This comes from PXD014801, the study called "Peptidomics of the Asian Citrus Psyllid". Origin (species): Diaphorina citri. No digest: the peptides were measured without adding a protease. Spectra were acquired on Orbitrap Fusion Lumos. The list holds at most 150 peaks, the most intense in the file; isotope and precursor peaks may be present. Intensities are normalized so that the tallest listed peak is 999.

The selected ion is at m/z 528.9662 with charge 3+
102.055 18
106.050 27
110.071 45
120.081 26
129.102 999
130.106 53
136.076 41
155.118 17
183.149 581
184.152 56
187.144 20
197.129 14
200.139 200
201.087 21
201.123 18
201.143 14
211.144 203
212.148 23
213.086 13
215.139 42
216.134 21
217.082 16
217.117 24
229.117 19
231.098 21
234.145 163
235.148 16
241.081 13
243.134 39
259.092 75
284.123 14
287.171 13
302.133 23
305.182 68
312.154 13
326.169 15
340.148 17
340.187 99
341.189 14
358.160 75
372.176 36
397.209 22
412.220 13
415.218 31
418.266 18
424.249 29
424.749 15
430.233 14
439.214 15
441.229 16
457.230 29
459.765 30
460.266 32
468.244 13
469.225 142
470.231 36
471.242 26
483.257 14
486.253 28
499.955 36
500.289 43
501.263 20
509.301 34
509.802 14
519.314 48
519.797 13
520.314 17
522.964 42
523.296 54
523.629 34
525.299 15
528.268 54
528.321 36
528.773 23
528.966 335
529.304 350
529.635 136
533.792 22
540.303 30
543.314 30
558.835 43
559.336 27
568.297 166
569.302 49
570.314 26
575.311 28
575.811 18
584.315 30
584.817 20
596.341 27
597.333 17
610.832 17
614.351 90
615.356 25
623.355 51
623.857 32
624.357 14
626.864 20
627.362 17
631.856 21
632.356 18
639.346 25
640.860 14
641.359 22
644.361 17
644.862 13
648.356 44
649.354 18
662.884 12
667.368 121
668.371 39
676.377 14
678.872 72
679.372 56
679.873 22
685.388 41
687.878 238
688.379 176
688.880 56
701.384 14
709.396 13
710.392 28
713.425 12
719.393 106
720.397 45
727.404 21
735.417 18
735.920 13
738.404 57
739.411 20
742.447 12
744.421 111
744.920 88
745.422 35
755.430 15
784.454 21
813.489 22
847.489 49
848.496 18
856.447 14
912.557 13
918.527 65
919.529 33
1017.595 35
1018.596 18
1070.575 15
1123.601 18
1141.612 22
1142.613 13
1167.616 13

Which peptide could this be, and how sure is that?
PIEEVVAKAETLAKS
How sure: 0.99
Next best: none close

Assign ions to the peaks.
102.06	immonium E
106.05	y(1)
183.15	a(2)
184.15	a(2) 13C
187.14	int. TL-CO
197.13	int. TL-H2O
200.14	int. AK
201.09	int. AE
201.12	y(4)-NH3++
201.14	int. AK 13C
211.14	b(2)
212.15	b(2) 13C
213.09	int. ET-H2O
215.14	int. TL
216.13	y(2)-H2O
217.12	y(2)-NH3
229.12	int. EV
231.10	int. ET
234.15	y(2)
235.15	y(2) 13C
241.08	int. EE-H2O
243.13	int. IE
259.09	int. EE
284.12	int. AET-H2O
287.17	y(3)-H2O
302.13	int. AET
305.18	y(3)
340.15	int. EEV-H2O
340.19	b(3)
341.19	b(3) 13C
358.16	int. EEV
372.18	int. IEE
415.22	int. AETL
418.27	y(4)
424.25	y(8)++
424.75	y(8)++ 13C
457.23	int. EEVV
459.77	y(9)++
460.27	b(9)-H2O++
469.23	b(4)
470.23	b(4) 13C
471.24	int. IEEV
509.30	y(10)++
509.80	y(10)++ 13C
519.31	y(5)
520.31	y(5) 13C
522.96	precursor-H2O+++
523.30	precursor-NH3+++
523.63	precursor-NH3+++ 13C
528.97	precursor+++
529.30	precursor+++ 13C
529.64	precursor+++ 13C2
533.79	b(10)++
540.30	a(5)
558.84	y(11)++
559.34	y(11)++ 13C
568.30	b(5)
569.30	b(5) 13C
575.31	b(11)-H2O++
575.81	b(11)-H2O++ 13C
584.32	b(11)++
584.82	b(11)++ 13C
614.35	y(12)-H2O++
623.36	y(12)++
623.86	y(12)++ 13C
624.36	y(12)++ 13C2
631.86	b(12)-H2O++
632.36	b(12)-H2O++ 13C
640.86	b(12)++
648.36	y(6)
649.35	y(6) 13C
667.37	b(6)
668.37	b(6) 13C
676.38	b(13)++
678.87	y(13)-H2O++
679.37	y(13)-H2O++ 13C
679.87	y(13)-H2O++ 13C2
687.88	y(13)++
688.38	y(13)++ 13C
688.88	y(13)++ 13C2
701.38	y(7)-H2O
719.39	y(7)
720.40	y(7) 13C
735.42	y(14)-H2O++
735.92	y(14)-H2O++ 13C
738.40	b(7)
739.41	b(7) 13C
744.42	y(14)++
744.92	y(14)++ 13C
745.42	y(14)++ 13C2
847.49	y(8)
848.50	y(8) 13C
918.53	y(9)
919.53	y(9) 13C
1017.60	y(10)
1018.60	y(10) 13C
1167.62	b(11)

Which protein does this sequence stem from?
ATP synthase subunit beta (LOC103512041, A0A3Q0J398), residues 281 to 295.

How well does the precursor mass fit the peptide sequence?
Calculation gives m/z 528.9663, hence an error of -0.2 ppm.

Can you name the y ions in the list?
y1, y2, y3, y4, y5, y6, y7, y8, y9, y10, y11, y12, y13 and y14.